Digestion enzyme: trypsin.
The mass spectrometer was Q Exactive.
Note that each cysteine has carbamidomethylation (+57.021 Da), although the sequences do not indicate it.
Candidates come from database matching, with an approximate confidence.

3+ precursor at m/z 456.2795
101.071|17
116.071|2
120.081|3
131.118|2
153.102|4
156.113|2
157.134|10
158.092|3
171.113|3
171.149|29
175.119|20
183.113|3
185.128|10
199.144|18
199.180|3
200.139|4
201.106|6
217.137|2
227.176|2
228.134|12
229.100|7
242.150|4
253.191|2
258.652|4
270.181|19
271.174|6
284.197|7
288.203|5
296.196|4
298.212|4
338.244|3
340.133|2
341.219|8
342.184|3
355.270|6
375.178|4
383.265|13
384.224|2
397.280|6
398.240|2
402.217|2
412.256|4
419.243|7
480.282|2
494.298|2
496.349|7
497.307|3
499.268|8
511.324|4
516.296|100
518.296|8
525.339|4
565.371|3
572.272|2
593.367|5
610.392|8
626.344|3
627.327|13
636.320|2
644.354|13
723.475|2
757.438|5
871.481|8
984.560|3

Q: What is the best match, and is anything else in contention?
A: VVALLNIQPMLR
Confidence in the match: 0.99

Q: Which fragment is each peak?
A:
101.071: imm Q
157.134: AL-CO internal
158.092: y1-NH3+
171.113: VA internal
171.149: a2+
175.119: y1+
185.128: AL internal
199.144: b2+
199.180: LL-CO internal
200.139: LN-CO internal
201.106: PM-CO internal
227.176: LL internal
228.134: LN internal
229.100: PM internal
242.150: IQ internal
258.652: y4++
270.181: b3+
271.174: y2-NH3+
284.197: VAL internal
288.203: y2+
298.212: ALL internal
341.219: LLN internal
342.184: PML internal
355.270: a4+
383.265: b4+
397.280: VALL internal
402.217: y3-NH3+
412.256: ALLN internal
419.243: y3+
496.349: b5+
499.268: y4-NH3+
516.296: y4+
593.367: b6-NH3+
610.392: b6+
627.327: y5-NH3+
644.354: y5+
723.475: b7+
757.438: y6+
871.481: y7+
984.560: y8+

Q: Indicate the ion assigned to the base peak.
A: m/z 516.296 is labelled y4+, which refers to the last 4 residues (PMLR), charge 1+.